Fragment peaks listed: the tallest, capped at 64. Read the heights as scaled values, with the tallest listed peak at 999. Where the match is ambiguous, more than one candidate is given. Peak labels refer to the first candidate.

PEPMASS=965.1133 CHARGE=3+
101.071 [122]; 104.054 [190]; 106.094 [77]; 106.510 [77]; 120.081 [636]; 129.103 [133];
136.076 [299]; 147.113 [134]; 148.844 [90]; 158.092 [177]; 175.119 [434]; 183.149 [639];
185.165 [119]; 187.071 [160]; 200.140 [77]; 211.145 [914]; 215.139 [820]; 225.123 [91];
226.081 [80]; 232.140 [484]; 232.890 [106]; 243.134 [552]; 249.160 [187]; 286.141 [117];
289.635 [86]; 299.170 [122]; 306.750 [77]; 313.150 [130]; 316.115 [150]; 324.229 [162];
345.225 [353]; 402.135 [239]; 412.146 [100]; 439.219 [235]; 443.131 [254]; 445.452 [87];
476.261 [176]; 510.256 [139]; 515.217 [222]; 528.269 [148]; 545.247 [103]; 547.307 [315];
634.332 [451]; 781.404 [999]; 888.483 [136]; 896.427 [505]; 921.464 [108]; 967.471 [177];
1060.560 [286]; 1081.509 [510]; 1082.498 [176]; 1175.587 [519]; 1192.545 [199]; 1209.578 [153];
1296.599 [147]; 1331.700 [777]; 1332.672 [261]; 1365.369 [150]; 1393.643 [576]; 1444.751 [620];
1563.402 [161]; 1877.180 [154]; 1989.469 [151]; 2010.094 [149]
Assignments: 101.071 (imm Q) | 104.054 (imm M) | 120.081 (imm F) | 158.092 (y1-NH3) | 175.119 (y1) | 187.071 (int(DA)) | 215.139 (a2) | 225.123 (b2-H2O) | 232.140 (y2) | 243.134 (b2) | 286.141 (int(VDA)) | 299.170 (int(NLA)) | 313.150 (int(PSQ)) | 316.115 (int(ADE)) | 345.225 (y3) | 439.219 (b4-H2O) | 476.261 (y4) | 510.256 (b5-H2O) | 528.269 (b5) | 547.307 (y5) | 634.332 (y6) | 781.404 (y7) | 896.427 (y8) | 967.471 (y9) | 1081.509 (y10) | 1192.545 (y11-NH3) | 1209.578 (y11) | 1296.599 (y12) | 1393.643 (y13)
Suggested sequence: ELVDAMNLAADENNPSQNADFSAMLGR
Probability: 99%
Chemical formula: C119H189N35O45S2
Monoisotopic mass: 2892.3018 Da
Bonds covered: 15 of 26
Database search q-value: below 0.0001

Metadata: Proteins were cut into peptides with trypsin. Source instrument: Q Exactive.